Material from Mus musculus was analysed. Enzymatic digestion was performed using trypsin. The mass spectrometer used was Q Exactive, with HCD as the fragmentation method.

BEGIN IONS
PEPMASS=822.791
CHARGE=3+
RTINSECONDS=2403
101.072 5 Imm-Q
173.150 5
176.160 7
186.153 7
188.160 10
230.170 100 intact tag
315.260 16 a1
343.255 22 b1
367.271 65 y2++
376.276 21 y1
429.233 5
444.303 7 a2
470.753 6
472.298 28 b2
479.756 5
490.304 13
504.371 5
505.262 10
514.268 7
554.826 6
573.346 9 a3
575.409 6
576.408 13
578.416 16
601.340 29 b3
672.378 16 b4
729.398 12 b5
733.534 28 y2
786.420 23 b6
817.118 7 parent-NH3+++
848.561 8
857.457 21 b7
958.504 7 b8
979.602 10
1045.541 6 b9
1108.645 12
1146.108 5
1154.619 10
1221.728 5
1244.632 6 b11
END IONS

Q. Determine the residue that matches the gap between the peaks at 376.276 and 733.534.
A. For a gap of 357.258, the match is lysine (K) with a TMT 6/10/11-plex tag, with residue mass 357.258.

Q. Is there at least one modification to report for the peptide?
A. Yes, list a TMT 6/10/11-plex tag on the N-terminus, oxidation on M14, a TMT 6/10/11-plex tag on K16 and a TMT 6/10/11-plex tag on K17.

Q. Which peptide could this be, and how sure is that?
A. [TMT6plex]-LEEAGGATSAQVEM[Oxidation]NK[TMT6plex]K[TMT6plex]
Certainty: 0.99